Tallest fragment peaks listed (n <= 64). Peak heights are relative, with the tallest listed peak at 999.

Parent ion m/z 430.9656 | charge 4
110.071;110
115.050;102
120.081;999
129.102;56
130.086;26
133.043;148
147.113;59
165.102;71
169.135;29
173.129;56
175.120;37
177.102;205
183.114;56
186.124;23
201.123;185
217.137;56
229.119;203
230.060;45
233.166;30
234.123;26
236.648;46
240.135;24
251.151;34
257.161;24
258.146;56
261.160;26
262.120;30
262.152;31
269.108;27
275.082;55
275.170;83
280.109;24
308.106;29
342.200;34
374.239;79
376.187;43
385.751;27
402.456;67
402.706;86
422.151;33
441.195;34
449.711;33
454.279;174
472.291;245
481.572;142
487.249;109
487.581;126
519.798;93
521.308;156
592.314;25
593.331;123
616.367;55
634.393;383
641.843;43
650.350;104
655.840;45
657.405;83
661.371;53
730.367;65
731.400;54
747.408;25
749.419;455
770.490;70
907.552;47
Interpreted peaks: 175.120 = y1 +R; 262.152 = y2 +S; 472.291 = y4 +PI; 236.648 = y4²⁺; 657.405 = y5 +K(+57.02); 770.490 = y6 +L; 385.751 = y6²⁺; 907.552 = y7 +H; 454.279 = y7²⁺; 519.798 = y8²⁺ +M; 593.331 = y9²⁺ +F; 650.350 = y10²⁺ +N; 730.367 = y11²⁺ +C(+57.02); 487.249 = y11³⁺; 402.456 = y12⁴⁺ +F; 115.050 = b2 +GG; 262.120 = b3 +F; 422.151 = b4 +C(+57.02); 641.843 = y10-NH3²⁺; 234.123 = a3; 173.129 = int IS-CO; 183.114 = int IS-H2O; 201.123 = int IS; 251.151 = int HL; 269.108 = int MH; 275.082 = int C(+57.02)N; 308.106 = int FC(+57.02); 110.071 = imm H; 120.081 = imm F; 133.043 = imm C(cam); 402.706 = y12⁴⁺ M+1; 487.581 = y11³⁺ M+1
Peptide matches:
* GGFC(+57.02)NFMHLK(+57.02)PISR (prob. 90%)
Mods: carbamidomethylation on C4 and carbamidomethylation on K10
Chemical formula: C76H117N23O19S2
Theoretical neutral mass: 1719.8338 Da
Neutral mass: 1719.833 Da

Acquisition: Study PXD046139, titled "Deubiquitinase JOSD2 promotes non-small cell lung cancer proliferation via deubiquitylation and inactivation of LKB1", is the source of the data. organism=Homo sapiens. Sample details: material: cell lysate affinity pull-down. The proteins had been digested by trypsin. MS/MS on Q Exactive Plus, fragmentation by HCD.